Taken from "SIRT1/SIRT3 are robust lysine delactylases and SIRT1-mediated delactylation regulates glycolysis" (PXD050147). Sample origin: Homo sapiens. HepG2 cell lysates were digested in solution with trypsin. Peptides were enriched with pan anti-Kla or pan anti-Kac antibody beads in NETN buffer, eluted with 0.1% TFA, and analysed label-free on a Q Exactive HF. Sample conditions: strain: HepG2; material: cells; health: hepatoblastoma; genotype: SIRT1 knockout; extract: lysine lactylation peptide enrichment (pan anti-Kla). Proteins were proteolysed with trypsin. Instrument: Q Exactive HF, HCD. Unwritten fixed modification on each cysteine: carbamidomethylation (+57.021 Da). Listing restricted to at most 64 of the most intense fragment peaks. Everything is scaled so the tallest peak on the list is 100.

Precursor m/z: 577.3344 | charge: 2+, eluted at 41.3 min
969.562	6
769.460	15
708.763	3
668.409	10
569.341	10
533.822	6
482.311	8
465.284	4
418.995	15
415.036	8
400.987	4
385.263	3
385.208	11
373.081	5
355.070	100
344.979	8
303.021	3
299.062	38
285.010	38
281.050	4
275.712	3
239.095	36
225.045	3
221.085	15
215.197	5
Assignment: SPK[Lactyl]TVSPPIR [more likely than not]
Explained peaks: y(3) at 385.263; y(4) at 482.311; y(5) at 569.341; y(6) at 668.409; y(7) at 769.460; y(8) at 969.562; y(9) 2+ at 533.822; b(3) at 385.208; y(4)-NH3 at 465.284